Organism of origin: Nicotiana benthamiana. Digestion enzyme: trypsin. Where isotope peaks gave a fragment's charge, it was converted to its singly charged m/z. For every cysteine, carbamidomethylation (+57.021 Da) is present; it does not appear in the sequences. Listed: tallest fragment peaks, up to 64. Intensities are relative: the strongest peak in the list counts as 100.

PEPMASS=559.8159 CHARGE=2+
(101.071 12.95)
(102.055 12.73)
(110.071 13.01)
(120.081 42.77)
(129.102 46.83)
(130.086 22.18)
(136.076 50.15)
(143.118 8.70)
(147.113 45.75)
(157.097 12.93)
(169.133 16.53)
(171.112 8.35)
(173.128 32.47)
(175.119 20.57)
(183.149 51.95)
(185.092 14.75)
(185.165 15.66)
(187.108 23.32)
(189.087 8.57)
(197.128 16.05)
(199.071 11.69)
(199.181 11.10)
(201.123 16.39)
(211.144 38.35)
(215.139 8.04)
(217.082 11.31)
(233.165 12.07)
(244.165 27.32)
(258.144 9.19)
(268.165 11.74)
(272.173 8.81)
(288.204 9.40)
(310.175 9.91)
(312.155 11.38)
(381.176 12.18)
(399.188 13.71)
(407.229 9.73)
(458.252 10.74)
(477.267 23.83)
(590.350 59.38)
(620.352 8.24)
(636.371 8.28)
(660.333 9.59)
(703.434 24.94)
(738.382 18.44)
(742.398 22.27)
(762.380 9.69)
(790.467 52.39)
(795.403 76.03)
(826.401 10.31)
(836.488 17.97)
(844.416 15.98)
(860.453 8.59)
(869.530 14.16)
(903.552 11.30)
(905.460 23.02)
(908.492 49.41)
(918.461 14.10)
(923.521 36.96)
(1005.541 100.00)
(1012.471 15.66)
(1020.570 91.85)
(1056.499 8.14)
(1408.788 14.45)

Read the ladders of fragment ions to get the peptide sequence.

Precursor (2+) at m/z 559.8159: neutral mass 1117.617 Da.

y series, C-terminal residue first, counted from water plus a proton (19.018):
y1 147.113: +128.095 = K
y2 244.165: +97.052 = P
y3 407.229: +163.064 = Y
y 738.382: +331.153 = an open gap
y 795.403: +57.021 = G
y 908.492: +113.089 = L/I
y 1005.541: +97.049 = P
Last y ion to MH+: 113.08 = L/I

What the steps support is LPLG(331.153 Da)YPK; they leave the rest open. L stands for leucine or isoleucine, which have the same mass.

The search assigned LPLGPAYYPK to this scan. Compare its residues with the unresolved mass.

PAY weighs 331.153, for the gap of 331.153.
Total: 1117.617 Da calculated, 1117.617 Da from the precursor.

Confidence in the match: almost certain
Interpreted peaks: 129.102 -> y1-H2O, 130.086 -> y1-NH3, 136.076 -> immonium Y, 147.113 -> y1, 183.149 -> a2, 211.144 -> b2, 244.165 -> y2, 268.165 -> internal-PLG, 407.229 -> y3, 738.382 -> y6, 795.403 -> y7, 908.492 -> y8, 1005.541 -> y9